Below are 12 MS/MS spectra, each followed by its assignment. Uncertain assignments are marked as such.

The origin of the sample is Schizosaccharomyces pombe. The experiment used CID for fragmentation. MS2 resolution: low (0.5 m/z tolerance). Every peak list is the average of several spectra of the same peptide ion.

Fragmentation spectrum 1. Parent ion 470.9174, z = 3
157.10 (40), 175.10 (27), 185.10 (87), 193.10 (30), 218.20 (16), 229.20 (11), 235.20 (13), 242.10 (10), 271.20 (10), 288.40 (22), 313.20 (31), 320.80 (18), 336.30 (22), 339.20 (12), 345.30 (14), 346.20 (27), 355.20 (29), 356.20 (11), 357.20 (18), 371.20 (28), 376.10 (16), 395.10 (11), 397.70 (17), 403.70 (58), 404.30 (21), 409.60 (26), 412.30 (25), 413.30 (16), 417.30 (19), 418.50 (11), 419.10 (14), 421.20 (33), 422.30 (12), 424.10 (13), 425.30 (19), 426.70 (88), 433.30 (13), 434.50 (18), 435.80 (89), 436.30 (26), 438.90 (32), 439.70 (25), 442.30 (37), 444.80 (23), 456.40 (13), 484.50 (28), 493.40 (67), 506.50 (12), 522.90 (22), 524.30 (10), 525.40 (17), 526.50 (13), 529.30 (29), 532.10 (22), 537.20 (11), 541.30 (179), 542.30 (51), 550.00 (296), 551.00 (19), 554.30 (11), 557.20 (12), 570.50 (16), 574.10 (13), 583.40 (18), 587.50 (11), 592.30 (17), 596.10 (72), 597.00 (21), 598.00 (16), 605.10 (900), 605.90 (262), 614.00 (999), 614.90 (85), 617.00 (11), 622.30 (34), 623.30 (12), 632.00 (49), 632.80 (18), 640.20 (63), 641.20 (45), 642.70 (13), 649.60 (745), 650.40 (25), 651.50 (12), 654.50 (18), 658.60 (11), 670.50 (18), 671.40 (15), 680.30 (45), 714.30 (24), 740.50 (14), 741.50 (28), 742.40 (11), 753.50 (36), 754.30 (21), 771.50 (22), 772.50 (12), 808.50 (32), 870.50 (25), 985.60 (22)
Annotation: 614.00 is y10 2+ | 605.10 is y10-H2O 2+ | 649.60 is y11 2+ | 550.00 is y9 2+ | 541.30 is y4 or b5 | 435.80 is y7 2+ or b8 2+ | 426.70 is b8-H2O 2+ or y7-H2O 2+ | 185.10 is b2 | 493.40 is y8 2+ | 622.30 is y5-H2O | 313.20 is b3 | 355.20 is y3 | 741.50 is y6 | 371.20 is y6 2+ | 985.60 is y8 | 771.50 is b7 | 772.50 is b7 M+1 | 623.30 is y5-H2O M+1 | 742.40 is y6 M+1
Best hit: IAQLDETVWHAK (prob. 0.99)

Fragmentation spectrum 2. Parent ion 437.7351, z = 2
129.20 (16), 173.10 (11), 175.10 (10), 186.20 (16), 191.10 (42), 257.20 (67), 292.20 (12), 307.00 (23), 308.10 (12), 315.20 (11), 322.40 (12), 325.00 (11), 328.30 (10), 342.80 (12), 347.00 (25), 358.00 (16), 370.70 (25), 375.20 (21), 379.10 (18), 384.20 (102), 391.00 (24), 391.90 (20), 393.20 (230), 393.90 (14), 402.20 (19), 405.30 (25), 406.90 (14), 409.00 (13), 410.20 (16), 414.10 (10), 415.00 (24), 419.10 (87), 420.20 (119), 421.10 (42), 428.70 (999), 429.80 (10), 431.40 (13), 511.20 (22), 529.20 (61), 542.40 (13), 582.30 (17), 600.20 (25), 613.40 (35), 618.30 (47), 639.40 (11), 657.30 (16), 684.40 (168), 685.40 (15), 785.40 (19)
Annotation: 428.70 is parent-H2O 2+ | 393.20 is b9 2+ or y9-H2O 2+ | 684.40 is b8 | 420.20 is y5 | 384.20 is b9-H2O 2+ | 257.20 is b3 | 618.30 is y7 | 421.10 is y5 M+1 | 191.10 is y2 | 613.40 is b7 | 600.20 is y7-H2O | 685.40 is b8 M+1
Best hit: AGKPTSAATA (prob. 0.99)

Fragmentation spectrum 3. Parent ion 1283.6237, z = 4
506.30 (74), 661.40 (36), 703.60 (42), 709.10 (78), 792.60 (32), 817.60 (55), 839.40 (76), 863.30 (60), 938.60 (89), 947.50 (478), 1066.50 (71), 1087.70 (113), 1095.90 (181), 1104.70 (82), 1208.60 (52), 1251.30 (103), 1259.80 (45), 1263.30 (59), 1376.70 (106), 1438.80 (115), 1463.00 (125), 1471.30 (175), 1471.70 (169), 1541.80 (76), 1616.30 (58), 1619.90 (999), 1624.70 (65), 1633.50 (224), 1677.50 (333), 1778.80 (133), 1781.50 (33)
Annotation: 1619.90 is y30 2+ | 947.50 is b18 2+ | 1677.50 is y31 2+ | 1095.90 is b21 2+ | 1471.30 is y27 2+ | 1778.80 is b17 or y33 2+ | 1463.00 is y27-NH3 2+ | 1376.70 is b13 | 938.60 is b18-H2O 2+ | 1104.70 is y11 | 839.40 is b16 2+ | 506.30 is y5 | 1066.50 is y19 2+ | 817.60 is y8 | 1208.60 is y22 2+
Best hit: AAPVIHVYEPDAIVTTTDPSLPLLDSNAVVEC(+57.02)FNSYQSEADPVSNASK (prob. 0.60)

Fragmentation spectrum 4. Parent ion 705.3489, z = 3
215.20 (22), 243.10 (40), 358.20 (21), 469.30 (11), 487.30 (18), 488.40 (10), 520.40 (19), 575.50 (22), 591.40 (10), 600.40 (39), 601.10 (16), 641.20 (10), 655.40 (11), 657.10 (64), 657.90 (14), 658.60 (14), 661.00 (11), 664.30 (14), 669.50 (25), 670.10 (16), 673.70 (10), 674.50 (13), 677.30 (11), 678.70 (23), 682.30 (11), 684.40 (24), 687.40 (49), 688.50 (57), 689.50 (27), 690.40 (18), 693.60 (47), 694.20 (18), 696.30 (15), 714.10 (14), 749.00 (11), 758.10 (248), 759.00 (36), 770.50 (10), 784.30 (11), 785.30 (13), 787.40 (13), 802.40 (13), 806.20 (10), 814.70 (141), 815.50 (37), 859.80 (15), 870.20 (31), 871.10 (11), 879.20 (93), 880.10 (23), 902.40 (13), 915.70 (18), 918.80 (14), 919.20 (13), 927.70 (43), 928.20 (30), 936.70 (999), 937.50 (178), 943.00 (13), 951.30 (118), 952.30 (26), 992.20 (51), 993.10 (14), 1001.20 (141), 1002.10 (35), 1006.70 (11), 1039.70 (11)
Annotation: 936.70 is y16 2+ | 758.10 is y13 2+ | 1001.20 is y17 2+ | 814.70 is y14 2+ | 879.20 is y15 2+ | 657.10 is y11 2+ | 688.50 is y6 | 992.20 is y17-H2O 2+ | 687.40 is b6 | 927.70 is y16-H2O 2+ | 243.10 is b2 | 870.20 is y15-H2O 2+ | 689.50 is y6 M+1 | 669.50 is b6-H2O | 575.50 is y5 | 215.20 is a2 | 358.20 is b3
Best hit: IEDELSDIC(+57.02)HDVLSVLEK (prob. 0.99)

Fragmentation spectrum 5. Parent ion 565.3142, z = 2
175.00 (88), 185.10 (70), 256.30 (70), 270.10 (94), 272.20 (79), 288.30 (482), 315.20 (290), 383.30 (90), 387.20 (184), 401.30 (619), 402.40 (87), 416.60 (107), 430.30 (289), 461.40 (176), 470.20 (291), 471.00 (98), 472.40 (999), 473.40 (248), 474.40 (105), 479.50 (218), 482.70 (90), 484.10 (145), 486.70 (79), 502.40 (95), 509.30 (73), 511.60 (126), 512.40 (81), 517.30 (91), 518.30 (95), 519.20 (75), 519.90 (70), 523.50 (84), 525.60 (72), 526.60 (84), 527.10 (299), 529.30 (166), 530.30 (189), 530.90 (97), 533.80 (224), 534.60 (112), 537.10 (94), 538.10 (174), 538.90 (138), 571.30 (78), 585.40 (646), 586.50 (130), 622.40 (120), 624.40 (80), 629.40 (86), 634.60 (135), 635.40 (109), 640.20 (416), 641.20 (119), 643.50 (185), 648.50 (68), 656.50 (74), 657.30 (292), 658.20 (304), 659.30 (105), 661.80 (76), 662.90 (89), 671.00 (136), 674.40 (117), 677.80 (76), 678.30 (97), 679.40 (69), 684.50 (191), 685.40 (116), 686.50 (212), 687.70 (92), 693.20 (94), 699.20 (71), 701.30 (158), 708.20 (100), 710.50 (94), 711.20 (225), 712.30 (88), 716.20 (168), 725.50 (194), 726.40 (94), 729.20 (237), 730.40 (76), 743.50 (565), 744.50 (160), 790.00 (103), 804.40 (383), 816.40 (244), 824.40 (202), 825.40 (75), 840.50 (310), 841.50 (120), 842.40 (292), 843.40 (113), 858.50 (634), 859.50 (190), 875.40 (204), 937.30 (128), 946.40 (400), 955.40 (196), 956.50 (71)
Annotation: 472.40 is y4 | 585.40 is y5 | 858.50 is y8 | 401.30 is y3 | 743.50 is y7 | 288.30 is y2 | 640.20 is b7-H2O | 658.20 is b7 | 842.40 is b9 | 473.40 is y4 M+1 | 686.50 is y6 | 824.40 is b9-H2O | 725.50 is y7-H2O | 859.50 is y8 M+1 | 387.20 is b4 | 744.50 is y7 M+1 | 586.50 is y5 M+1 | 641.20 is b7-H2O M+1 | 843.40 is b9 M+1 | 659.30 is b7 M+1 | 726.40 is y7-H2O M+1 | 383.30 is y3-H2O | 175.00 is y1 | 402.40 is y3 M+1 | 272.20 is b3 | 825.40 is b9-H2O M+1
Best hit: GDVDGTIALLR (prob. 0.99)

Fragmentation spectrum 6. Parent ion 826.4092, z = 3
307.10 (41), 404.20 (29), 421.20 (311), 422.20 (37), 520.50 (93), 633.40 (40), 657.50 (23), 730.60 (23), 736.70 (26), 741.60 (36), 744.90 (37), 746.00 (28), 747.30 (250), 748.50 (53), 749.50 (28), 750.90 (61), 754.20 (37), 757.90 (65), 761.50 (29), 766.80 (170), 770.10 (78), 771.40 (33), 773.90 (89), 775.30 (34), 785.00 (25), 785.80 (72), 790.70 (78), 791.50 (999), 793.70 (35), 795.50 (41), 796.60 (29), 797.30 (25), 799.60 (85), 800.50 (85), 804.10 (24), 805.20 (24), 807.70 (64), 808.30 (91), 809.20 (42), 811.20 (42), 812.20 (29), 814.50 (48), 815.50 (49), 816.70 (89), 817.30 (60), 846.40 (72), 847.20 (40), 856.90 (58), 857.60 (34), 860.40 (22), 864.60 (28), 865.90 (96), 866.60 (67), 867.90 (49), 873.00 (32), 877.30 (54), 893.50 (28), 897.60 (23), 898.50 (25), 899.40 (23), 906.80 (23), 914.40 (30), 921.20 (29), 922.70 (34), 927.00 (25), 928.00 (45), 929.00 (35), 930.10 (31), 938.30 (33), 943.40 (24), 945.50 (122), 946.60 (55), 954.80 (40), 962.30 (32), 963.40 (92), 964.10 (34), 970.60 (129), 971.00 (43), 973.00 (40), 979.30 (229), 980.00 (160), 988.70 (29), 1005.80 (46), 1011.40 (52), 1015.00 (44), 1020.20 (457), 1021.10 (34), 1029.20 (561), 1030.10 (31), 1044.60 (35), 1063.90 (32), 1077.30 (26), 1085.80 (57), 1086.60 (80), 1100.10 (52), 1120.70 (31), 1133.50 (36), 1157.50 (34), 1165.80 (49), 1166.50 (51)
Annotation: 1029.20 is b18 2+ | 1020.20 is b18-H2O 2+ | 421.20 is y3 | 747.30 is y6 | 979.30 is b17 2+ | 766.80 is b13 2+ | 970.60 is b8 or b17-H2O 2+ | 945.50 is y8 | 865.90 is b15 2+ | 520.50 is y4 | 816.70 is b14 2+ | 846.40 is y7 | 946.60 is y8 M+1 | 307.10 is y2 | 633.40 is y5 | 422.20 is y3 M+1 | 1133.50 is b9 | 1044.60 is y9
Best hit: HFDEQISIYGDQVVVNLVNC(+57.02)K (prob. 0.99)

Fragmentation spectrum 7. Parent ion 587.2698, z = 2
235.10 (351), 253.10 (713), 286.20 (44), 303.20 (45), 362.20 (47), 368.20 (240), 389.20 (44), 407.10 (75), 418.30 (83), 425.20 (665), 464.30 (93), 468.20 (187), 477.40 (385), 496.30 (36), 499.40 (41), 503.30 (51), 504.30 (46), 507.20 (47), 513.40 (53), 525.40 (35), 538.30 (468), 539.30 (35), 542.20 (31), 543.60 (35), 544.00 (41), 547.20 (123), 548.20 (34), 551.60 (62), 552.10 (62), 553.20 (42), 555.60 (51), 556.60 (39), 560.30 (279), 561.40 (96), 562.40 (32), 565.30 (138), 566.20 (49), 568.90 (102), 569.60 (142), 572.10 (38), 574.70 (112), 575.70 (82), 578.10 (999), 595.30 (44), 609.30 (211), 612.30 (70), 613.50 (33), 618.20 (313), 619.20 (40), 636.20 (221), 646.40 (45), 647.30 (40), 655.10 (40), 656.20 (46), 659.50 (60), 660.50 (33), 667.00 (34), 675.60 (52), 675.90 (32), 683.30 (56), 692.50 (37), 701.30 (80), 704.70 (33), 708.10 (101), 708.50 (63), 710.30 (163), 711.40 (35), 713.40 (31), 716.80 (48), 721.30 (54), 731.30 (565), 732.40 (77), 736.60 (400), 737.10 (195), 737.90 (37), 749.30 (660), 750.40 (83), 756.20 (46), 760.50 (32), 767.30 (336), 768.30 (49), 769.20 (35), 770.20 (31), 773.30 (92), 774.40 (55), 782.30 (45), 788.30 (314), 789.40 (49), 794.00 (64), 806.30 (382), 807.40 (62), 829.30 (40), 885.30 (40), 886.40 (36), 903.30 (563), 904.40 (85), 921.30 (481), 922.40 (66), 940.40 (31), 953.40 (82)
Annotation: 578.10 is parent-H2O 2+ | 253.10 is y2 | 425.20 is y4 | 749.30 is b7 | 731.30 is b7-H2O | 921.30 is b9 | 538.30 is y5 | 477.40 is y9 2+ | 806.30 is b8 | 235.10 is y2-H2O | 767.30 is y8 | 788.30 is b8-H2O | 618.20 is b6-H2O | 368.20 is y3 | 636.20 is b6 | 609.30 is y6 | 468.20 is y9-H2O 2+ | 710.30 is y7 | 565.30 is b5 | 547.20 is b5-H2O | 464.30 is b4 | 750.40 is b7 M+1 | 953.40 is y9 | 732.40 is b7-H2O M+1 | 922.40 is b9 M+1 | 807.40 is b8 M+1 | 566.20 is b5 M+1 | 768.30 is y8 M+1 | 789.40 is b8-H2O M+1 | 389.20 is b3-H2O | 619.20 is b6-H2O M+1 | 539.30 is y5 M+1 | 711.40 is y7 M+1 | 548.20 is b5-H2O M+1
Best hit: GYWGTALGDPH (prob. 0.99)

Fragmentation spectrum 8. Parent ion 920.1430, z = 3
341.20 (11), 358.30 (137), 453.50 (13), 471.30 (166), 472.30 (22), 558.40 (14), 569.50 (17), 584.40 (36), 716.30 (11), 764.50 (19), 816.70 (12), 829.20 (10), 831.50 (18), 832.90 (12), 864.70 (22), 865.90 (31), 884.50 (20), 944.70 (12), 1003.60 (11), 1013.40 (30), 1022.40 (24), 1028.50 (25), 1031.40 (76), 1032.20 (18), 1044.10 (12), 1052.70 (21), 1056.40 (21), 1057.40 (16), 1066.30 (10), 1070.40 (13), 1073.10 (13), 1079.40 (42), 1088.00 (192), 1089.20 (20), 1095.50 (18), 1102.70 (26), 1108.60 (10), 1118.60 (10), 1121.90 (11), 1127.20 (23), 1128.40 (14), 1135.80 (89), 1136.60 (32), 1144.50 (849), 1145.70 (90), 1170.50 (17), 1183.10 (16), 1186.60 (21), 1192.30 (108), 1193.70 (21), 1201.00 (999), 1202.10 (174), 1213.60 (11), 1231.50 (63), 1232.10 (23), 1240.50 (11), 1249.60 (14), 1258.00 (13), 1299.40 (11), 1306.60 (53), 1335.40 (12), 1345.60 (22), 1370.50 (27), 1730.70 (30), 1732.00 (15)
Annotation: 1201.00 is b23 2+ | 1144.50 is b22 2+ | 1088.00 is b21 2+ | 471.30 is y4 | 358.30 is y3 | 1192.30 is b23-H2O 2+ | 1135.80 is b22-H2O 2+ | 1231.50 is b12 | 1306.60 is b25 2+ | 584.40 is y5 | 865.90 is b17 2+ | 1730.70 is b17 | 1102.70 is b11 | 1028.50 is y9 | 1345.60 is b13 | 864.70 is y16 2+ | 472.30 is y4 M+1
Best hit: ALLTGIFDSIAENGNDVSDEIIIPNK (prob. 0.90)

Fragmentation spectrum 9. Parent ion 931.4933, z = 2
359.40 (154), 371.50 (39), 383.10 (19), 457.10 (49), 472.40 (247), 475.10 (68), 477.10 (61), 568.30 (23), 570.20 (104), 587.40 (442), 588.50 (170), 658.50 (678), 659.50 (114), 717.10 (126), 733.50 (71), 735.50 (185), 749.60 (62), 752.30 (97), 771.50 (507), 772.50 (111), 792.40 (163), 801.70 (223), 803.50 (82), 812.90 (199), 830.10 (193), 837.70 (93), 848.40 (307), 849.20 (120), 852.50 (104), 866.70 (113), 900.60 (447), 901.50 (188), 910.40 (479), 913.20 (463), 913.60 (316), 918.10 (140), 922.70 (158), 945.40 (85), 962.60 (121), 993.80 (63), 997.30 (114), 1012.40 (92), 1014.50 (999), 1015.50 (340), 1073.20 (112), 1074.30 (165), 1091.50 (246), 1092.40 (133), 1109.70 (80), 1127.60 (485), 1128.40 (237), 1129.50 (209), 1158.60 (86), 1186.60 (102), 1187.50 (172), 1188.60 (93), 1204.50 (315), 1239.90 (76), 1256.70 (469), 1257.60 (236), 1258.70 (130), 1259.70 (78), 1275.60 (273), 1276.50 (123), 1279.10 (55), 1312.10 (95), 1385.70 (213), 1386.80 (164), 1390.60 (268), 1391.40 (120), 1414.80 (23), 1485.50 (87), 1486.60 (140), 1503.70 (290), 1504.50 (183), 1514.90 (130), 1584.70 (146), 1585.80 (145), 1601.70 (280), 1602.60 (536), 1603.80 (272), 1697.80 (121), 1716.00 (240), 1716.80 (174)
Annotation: 1014.50 is y9 | 658.50 is y6 | 1602.60 is b14 | 771.50 is y7 | 1127.60 is y10 | 1256.70 is y11 | 900.60 is y8 | 587.40 is y5 | 1015.50 is y9 M+1 | 1204.50 is b10 | 848.40 is b7 | 1503.70 is b13 | 1601.70 is y14 | 1275.60 is b11 | 1390.60 is b12 | 472.40 is y4 | 1091.50 is b9 | 1716.00 is b15 | 1128.40 is y10 M+1 | 801.70 is y14 2+ | 1385.70 is y12 | 901.50 is y8 M+1 | 735.50 is b6 | 1504.50 is b13 M+1 | 1716.80 is b15 M+1 | 1187.50 is b10-NH3 | 588.50 is y5 M+1 | 1386.80 is y12 M+1 | 922.70 is parent-H2O 2+ | 359.40 is y3 | 1584.70 is b14-H2O or y14-NH3 | 1486.60 is b13-NH3 | 1092.40 is b9 M+1 | 1514.90 is y13 | 1276.50 is b11 M+1 | 1697.80 is b15-H2O | 962.60 is b8 | 1391.40 is b12 M+1 | 659.50 is y6 M+1 | 772.50 is y7 M+1 | 1186.60 is b10-H2O | 1188.60 is b10-NH3 M+1 | 945.40 is b8-NH3 | 1109.70 is y10-H2O | 1239.90 is y11-NH3 | 477.10 is b4
Best hit: IFSEEELNEIADLVLK (prob. 0.99)

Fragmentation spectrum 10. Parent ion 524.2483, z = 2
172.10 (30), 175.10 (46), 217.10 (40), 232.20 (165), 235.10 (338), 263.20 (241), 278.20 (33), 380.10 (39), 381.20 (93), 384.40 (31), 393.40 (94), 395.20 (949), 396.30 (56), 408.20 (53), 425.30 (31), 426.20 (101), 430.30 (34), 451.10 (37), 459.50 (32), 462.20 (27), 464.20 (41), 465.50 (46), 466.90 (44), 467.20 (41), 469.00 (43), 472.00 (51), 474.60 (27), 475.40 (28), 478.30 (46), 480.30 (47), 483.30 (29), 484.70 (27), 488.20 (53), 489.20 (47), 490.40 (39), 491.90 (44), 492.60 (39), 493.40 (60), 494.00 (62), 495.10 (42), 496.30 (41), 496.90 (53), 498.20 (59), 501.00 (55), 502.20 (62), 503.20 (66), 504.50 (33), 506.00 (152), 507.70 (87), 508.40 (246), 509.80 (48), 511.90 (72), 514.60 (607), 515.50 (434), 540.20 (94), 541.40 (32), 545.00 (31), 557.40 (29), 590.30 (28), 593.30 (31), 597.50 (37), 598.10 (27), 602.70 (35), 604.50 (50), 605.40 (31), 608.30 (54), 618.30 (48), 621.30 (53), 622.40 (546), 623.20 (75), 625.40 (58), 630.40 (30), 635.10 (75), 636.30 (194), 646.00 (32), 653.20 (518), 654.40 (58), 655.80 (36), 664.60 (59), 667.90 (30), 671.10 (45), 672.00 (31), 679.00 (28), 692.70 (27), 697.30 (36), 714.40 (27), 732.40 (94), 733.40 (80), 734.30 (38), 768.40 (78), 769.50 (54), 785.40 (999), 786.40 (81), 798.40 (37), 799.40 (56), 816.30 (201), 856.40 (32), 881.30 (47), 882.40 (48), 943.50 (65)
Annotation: 785.40 is y6 | 395.20 is y3 | 622.40 is y5 | 653.20 is b5 | 235.10 is a2 | 508.40 is y4 | 263.20 is b2 | 816.30 is b6 | 636.30 is b5-NH3 | 232.20 is y2 | 426.20 is b3 | 393.40 is y6 2+ | 540.20 is b4 | 786.40 is y6 M+1 | 768.40 is y6-NH3 | 396.30 is y3 M+1 | 408.20 is b3-H2O | 175.10 is y1 | 798.40 is b6-H2O | 856.40 is b7-NH3
Best hit: DFYNIYGR (prob. 0.99)

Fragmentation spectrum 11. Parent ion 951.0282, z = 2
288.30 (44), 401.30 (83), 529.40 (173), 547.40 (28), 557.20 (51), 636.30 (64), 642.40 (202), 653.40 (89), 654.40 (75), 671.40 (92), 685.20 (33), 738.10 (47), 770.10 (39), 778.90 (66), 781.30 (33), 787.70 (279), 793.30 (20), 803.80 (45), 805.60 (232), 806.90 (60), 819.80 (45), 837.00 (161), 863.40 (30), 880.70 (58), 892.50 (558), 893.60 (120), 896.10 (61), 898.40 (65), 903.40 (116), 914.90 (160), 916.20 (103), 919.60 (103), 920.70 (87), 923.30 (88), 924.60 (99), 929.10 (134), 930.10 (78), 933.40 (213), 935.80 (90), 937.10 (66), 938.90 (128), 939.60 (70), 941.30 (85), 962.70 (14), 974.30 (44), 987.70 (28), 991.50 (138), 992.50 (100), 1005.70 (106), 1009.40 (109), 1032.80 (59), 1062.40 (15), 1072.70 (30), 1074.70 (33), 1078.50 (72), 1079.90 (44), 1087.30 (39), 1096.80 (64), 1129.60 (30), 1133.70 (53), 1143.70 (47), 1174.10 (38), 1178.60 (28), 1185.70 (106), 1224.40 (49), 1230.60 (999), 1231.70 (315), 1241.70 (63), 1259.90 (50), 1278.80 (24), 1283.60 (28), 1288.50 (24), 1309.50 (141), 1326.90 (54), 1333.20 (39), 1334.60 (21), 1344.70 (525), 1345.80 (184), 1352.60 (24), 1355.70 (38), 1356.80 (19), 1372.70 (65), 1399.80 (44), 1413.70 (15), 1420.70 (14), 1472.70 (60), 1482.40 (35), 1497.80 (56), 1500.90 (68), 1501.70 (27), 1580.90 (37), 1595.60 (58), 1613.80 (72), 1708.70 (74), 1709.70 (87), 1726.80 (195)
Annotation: 1230.60 is y10 | 892.50 is y7 | 1344.70 is y11 | 1231.70 is y10 M+1 | 787.70 is y13 2+ | 805.60 is y6 | 642.40 is y5 | 1726.80 is b15 | 1345.80 is y11 M+1 | 529.40 is y4 | 837.00 is y14 2+ | 991.50 is b9-H2O | 893.60 is y7 M+1 | 1009.40 is b9 | 1005.70 is y8 | 671.40 is b6 | 653.40 is b6-H2O | 401.30 is y3 | 1078.50 is b10-H2O | 1613.80 is b14 | 1500.90 is b13 | 1372.70 is b12 | 1241.70 is b11-H2O | 1133.70 is y9 | 557.20 is b5 | 288.30 is y2 | 1355.70 is b12-NH3 | 987.70 is y8-H2O | 1356.80 is b12-NH3 M+1
Best hit: EVVTQNPQLSYLQLLR (prob. 0.99)

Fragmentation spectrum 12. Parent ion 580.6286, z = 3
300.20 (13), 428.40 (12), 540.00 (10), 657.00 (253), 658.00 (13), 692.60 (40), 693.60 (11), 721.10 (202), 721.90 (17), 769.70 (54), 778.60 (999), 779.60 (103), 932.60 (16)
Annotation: 778.60 is y14 2+ | 657.00 is y11 2+ | 721.10 is y13 2+ | 692.60 is y12 2+
Best hit: ALDGAYANYNVRDVAK (prob. 0.90)